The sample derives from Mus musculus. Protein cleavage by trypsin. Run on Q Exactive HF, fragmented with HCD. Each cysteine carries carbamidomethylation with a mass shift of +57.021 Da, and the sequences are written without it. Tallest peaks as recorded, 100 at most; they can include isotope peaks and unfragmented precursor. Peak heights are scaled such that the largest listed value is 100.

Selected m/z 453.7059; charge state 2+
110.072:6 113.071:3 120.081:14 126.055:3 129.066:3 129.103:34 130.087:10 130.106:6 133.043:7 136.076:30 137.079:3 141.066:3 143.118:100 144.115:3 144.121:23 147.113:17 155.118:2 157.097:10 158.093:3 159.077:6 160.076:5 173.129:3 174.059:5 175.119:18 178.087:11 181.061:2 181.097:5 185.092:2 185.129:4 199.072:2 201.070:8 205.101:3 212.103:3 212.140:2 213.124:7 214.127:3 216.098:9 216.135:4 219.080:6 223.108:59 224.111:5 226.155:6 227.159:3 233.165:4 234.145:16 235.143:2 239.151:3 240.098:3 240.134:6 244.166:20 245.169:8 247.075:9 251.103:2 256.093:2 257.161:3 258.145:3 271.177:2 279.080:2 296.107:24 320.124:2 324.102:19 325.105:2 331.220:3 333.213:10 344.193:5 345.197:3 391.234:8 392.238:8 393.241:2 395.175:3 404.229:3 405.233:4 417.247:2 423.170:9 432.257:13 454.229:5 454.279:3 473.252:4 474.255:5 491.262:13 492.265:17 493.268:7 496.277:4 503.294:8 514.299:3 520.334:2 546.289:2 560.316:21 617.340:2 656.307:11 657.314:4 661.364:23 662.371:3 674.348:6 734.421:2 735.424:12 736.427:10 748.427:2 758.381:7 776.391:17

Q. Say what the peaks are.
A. y1-H2O 129.10, y1-NH3 130.09, y1-H2O 13C 130.11, immonium C(cam) 133.04, immonium Y 136.08, immonium Y 13C 137.08, y1 147.11, y2-H2O 216.14, a2 223.11, a2 13C 224.11, y2 234.15, b2 251.10, y3 333.21, int(CYV) 423.17, y4 496.28, y5 656.31, y5 13C 657.31

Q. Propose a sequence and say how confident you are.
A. SYCYVSK
Confidence: 0.99

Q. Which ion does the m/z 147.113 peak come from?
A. The ion observed at m/z 147.113 is y1. It represents the last residue (K), charge 1+.

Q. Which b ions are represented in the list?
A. b2.

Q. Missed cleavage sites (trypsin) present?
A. No.